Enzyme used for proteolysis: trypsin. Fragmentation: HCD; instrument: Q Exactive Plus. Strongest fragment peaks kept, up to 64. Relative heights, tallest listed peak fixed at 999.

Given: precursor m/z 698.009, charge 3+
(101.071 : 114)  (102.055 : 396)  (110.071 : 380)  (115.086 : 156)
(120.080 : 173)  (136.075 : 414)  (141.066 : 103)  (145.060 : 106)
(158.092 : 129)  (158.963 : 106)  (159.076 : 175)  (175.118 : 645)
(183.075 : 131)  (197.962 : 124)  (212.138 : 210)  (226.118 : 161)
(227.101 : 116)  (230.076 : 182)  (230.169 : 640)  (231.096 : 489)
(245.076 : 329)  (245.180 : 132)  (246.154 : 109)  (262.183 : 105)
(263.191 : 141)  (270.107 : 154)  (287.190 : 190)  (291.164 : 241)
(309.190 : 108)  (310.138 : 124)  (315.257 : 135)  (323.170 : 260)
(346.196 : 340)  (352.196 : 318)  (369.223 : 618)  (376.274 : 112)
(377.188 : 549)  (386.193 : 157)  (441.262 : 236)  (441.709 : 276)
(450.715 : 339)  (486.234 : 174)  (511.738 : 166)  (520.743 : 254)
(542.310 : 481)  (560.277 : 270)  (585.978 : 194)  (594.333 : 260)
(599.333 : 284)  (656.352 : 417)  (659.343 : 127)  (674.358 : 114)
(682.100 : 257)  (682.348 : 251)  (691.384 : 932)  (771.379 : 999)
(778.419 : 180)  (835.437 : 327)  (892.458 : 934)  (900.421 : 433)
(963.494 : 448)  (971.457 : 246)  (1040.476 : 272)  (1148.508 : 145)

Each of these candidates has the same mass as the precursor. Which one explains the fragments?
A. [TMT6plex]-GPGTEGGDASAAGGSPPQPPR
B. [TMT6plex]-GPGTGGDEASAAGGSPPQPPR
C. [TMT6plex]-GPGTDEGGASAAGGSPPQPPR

B fits best. Count the b and y ions that match: 14 for A, 17 for B and 14 for C.

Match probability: 0.99
Annotation:
175.118 → y1
369.223 → y3
594.333 → y5
691.384 → y6
346.196 → y6 2+
778.419 → y7
835.437 → y8
892.458 → y9
963.494 → y10
287.190 → b1
441.262 → b3
542.310 → b4
599.333 → b5
656.352 → b6
771.379 → b7
900.421 → b8
971.457 → b9
158.092 → y1-NH3
352.196 → y3-NH3
674.358 → y6-NH3
1040.476 → b10-H2O
141.066 → GT-H2O internal
145.060 → GS internal
159.076 → GT internal
226.118 → PQ internal
230.076 → GGD internal
245.076 → DE internal
323.170 → PPQ internal
101.071 → immonium Q
102.055 → immonium E
230.169 → cleaved tag